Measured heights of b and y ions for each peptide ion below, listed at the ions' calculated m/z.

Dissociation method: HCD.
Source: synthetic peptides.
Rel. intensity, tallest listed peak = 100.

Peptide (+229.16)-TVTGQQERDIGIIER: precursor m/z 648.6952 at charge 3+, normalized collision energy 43
* 175.119 -> 100 [y1]
* 209.126 -> 1 [y3 2+]
* 304.162 -> 12 [y2]
* 331.218 -> 31 [b1]
* 417.246 -> 12 [y3]
* 430.286 -> 31 [b2]
* 486.285 -> 8 [y8 2+]
* 530.330 -> 6 [y4]
* 531.334 -> 28 [b3]
* 550.807 -> 1 [y9 2+]
* 565.312 -> 4 [b8 2+]
* 587.351 -> 33 [y5]
* 588.355 -> 25 [b4]
* 614.836 -> 2 [y10 2+]
* 622.825 -> 26 [b9 2+]
* 678.865 -> 1 [y11 2+]
* 679.367 -> 5 [b10 2+]
* 700.435 -> 35 [y6]
* 707.376 -> 5 [y12 2+]
* 707.878 -> 35 [b11 2+]
* 716.414 -> 14 [b5]
* 757.900 -> 3 [y13 2+]
* 764.420 -> 9 [b12 2+]
* 815.462 -> 12 [y7]
* 820.962 -> 2 [b13 2+]
* 844.473 -> 4 [b6]
* 885.483 -> 3 [b14 2+]
* 973.515 -> 2 [b7]
* 1414.749 -> 1 [b11]

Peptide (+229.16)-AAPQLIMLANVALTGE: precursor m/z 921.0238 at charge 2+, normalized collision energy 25
* 148.060 -> 8 [y1]
* 205.082 -> 17 [y2]
* 306.130 -> 58 [y3]
* 419.214 -> 50 [y4]
* 490.251 -> 42 [y5]
* 710.440 -> 25 [b5]
* 774.399 -> 17 [y8]
* 823.524 -> 58 [b6]
* 954.564 -> 100 [b7]
* 1067.648 -> 83 [b8]
* 1138.686 -> 100 [b9]
* 1252.729 -> 58 [b10]
* 1351.797 -> 92 [b11]
* 1422.834 -> 67 [b12]
* 1535.918 -> 17 [b13]

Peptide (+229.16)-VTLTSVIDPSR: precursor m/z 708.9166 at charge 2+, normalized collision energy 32
* 175.119 -> 8 [y1]
* 329.239 -> 10 [b1]
* 359.204 -> 100 [y3]
* 430.286 -> 5 [b2]
* 543.370 -> 5 [b3]
* 644.418 -> 5 [b4]
* 731.450 -> 5 [b5]
* 773.415 -> 1 [y7]
* 830.518 -> 5 [b6]
* 874.463 -> 2 [y8]
* 943.603 -> 3 [b7]
* 987.547 -> 1 [y9]
* 1058.630 -> 32 [b8]
* 1088.595 -> 5 [y10]

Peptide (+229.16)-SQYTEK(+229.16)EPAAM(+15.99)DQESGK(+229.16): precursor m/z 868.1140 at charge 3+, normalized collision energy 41
* 317.202 -> 62 [b1]
* 376.276 -> 47 [y1]
* 433.297 -> 72 [y2]
* 445.261 -> 74 [b2]
* 520.329 -> 100 [y3]
* 598.340 -> 32 [b6 2+]
* 608.324 -> 35 [b3]
* 649.372 -> 93 [y4]
* 662.861 -> 47 [b7 2+]
* 709.372 -> 36 [b4]
* 711.387 -> 21 [b8 2+]
* 746.906 -> 28 [b9 2+]
* 777.430 -> 55 [y5]
* 838.414 -> 51 [b5]
* 882.964 -> 7 [y12 2+]
* 892.457 -> 26 [y6]
* 977.485 -> 9 [b13 2+]
* 1195.672 -> 10 [b6]
* 1324.715 -> 7 [b7]

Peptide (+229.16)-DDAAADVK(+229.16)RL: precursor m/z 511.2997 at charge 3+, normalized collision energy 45
* 132.102 -> 4 [y1]
* 288.203 -> 8 [y2]
* 323.234 -> 2 [y3 2+]
* 345.197 -> 30 [b1]
* 372.768 -> 67 [y4 2+]
* 430.282 -> 3 [y5 2+]
* 460.224 -> 100 [b2]
* 465.800 -> 3 [y6 2+]
* 501.319 -> 4 [y7 2+]
* 531.261 -> 71 [b3]
* 536.837 -> 23 [y8 2+]
* 594.351 -> 11 [y9 2+]
* 602.298 -> 61 [b4]
* 622.848 -> 13 [b8 2+]
* 673.335 -> 18 [b5]
* 744.529 -> 3 [y4]
* 788.362 -> 68 [b6]
* 859.556 -> 2 [y5]
* 887.431 -> 6 [b7]
* 930.593 -> 3 [y6]
* 1001.630 -> 2 [y7]

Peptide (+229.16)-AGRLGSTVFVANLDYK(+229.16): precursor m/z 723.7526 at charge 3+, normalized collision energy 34
* 120.081 -> 31 [Imm-F]
* 301.207 -> 11 [b1]
* 358.229 -> 3 [b2]
* 376.276 -> 100 [y1]
* 436.761 -> 21 [b7 2+]
* 486.295 -> 39 [b8 2+]
* 514.330 -> 3 [b3]
* 539.339 -> 91 [y2]
* 559.830 -> 91 [b9 2+]
* 609.364 -> 64 [b10 2+]
* 644.882 -> 46 [b11 2+]
* 654.366 -> 63 [y3]
* 701.904 -> 45 [b12 2+]
* 758.446 -> 12 [b13 2+]
* 767.450 -> 25 [y4]
* 815.959 -> 25 [b14 2+]
* 828.464 -> 10 [y13 2+]
* 872.515 -> 8 [b7]
* 881.493 -> 31 [y5]
* 897.491 -> 5 [b15 2+]
* 952.530 -> 36 [y6]
* 971.584 -> 17 [b8]
* 1051.599 -> 10 [y7]
* 1118.652 -> 25 [b9]
* 1198.667 -> 7 [y8]
* 1217.720 -> 12 [b10]
* 1402.800 -> 8 [b12]
* 1630.911 -> 6 [b14]

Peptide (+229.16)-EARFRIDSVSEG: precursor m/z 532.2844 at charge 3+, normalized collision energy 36
* 205.082 -> 7 [y2]
* 292.114 -> 13 [y3]
* 293.679 -> 10 [b3 2+]
* 359.213 -> 50 [b1]
* 430.250 -> 7 [b2]
* 445.264 -> 13 [b5 2+]
* 501.806 -> 7 [b6 2+]
* 559.319 -> 100 [b7 2+]
* 602.835 -> 50 [b8 2+]
* 618.820 -> 37 [y11 2+]
* 652.370 -> 27 [b9 2+]
* 695.886 -> 23 [b10 2+]
* 760.407 -> 3 [b11 2+]
* 1009.495 -> 3 [y9]

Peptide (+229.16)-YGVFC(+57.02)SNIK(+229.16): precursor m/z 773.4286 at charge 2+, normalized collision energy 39
* 376.276 -> 100 [y1]
* 393.234 -> 37 [b1]
* 450.255 -> 51 [b2]
* 489.360 -> 29 [y2]
* 549.323 -> 42 [b3]
* 603.403 -> 11 [y3]
* 690.435 -> 15 [y4]
* 696.392 -> 16 [b4]
* 850.465 -> 13 [y5]
* 856.422 -> 9 [b5]
* 943.455 -> 6 [b6]
* 997.534 -> 15 [y6]
* 1057.497 -> 16 [b7]
* 1096.602 -> 2 [y7]
* 1153.624 -> 10 [y8]
* 1170.582 -> 5 [b8]

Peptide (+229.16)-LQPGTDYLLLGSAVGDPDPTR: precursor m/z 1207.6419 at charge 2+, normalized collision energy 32
* 175.119 -> 9 [y1]
* 343.254 -> 28 [b1]
* 373.219 -> 100 [y3]
* 471.313 -> 46 [b2]
* 585.299 -> 86 [y5]
* 625.387 -> 2 [b4]
* 726.435 -> 3 [b5]
* 757.348 -> 2 [y7]
* 841.462 -> 16 [b6]
* 856.416 -> 1 [y8]
* 927.453 -> 1 [y9]
* 1004.525 -> 7 [b7]
* 1014.485 -> 1 [y10]
* 1071.506 -> 6 [y11]
* 1117.609 -> 10 [b8]
* 1184.591 -> 4 [y12]
* 1230.693 -> 8 [b9]
* 1297.675 -> 3 [y13]
* 1343.777 -> 6 [b10]
* 1400.799 -> 2 [b11]
* 1410.759 -> 1 [y14]
* 1487.831 -> 2 [b12]
* 1558.868 -> 1 [b13]
* 1573.822 -> 5 [y15]
* 1657.936 -> 2 [b14]
* 1829.985 -> 8 [b16]
* 1943.971 -> 6 [y19]

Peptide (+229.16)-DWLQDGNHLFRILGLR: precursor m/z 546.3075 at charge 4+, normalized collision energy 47
* 175.119 -> 30 [y1]
* 288.203 -> 2 [y2]
* 345.197 -> 100 [b1]
* 437.785 -> 7 [y7 2+]
* 458.309 -> 9 [y4]
* 494.327 -> 10 [y8 2+]
* 531.276 -> 56 [b2]
* 562.856 -> 5 [y9 2+]
* 571.393 -> 10 [y5]
* 619.878 -> 3 [y10 2+]
* 644.361 -> 16 [b3]
* 648.388 -> 9 [y11 2+]
* 705.902 -> 3 [y12 2+]
* 769.931 -> 2 [y13 2+]
* 772.419 -> 2 [b4]
* 887.446 -> 2 [b5]

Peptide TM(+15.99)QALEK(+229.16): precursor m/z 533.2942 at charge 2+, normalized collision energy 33
* 249.090 -> 56 [b2]
* 376.276 -> 88 [y1]
* 377.149 -> 28 [b3]
* 448.186 -> 24 [b4]
* 505.318 -> 94 [y2]
* 618.402 -> 100 [y3]
* 689.440 -> 67 [y4]
* 817.498 -> 82 [y5]